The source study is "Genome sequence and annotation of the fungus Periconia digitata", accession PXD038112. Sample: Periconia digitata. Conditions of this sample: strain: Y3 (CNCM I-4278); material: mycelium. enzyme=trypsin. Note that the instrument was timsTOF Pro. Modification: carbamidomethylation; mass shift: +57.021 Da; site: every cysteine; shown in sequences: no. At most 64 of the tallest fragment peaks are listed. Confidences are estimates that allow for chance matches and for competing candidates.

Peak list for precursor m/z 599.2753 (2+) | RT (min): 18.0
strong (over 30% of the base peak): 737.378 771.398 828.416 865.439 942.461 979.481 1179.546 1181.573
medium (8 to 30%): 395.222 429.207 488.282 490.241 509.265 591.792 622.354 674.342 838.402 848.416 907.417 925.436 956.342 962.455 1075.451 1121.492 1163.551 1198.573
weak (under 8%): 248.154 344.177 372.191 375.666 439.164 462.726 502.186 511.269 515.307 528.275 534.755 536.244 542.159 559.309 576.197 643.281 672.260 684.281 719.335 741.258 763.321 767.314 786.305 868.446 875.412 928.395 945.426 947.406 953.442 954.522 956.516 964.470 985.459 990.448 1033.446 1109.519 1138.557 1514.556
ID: SMNQDINFTK, 99%
Modified residues: none
Monoisotopic mass: 1196.5496 Da
Mass error: -11.3 ppm
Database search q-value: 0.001
Termini: one end was not made by the enzyme
Residues whose order the peaks leave open: S1-M2, T9-K10
Fragment assignments: 248.15 (y2), 395.22 (y3), 509.27 (y4), 622.35 (y5), 737.38 (y6), 865.44 (y7), 979.48 (y8), 490.24 (y8^2), 576.20 (b5), 848.42 (y7-NH3), 962.46 (y8-NH3), 672.26 (b6-NH3), 786.31 (b7-NH3), 1033.45 (b9-H2O)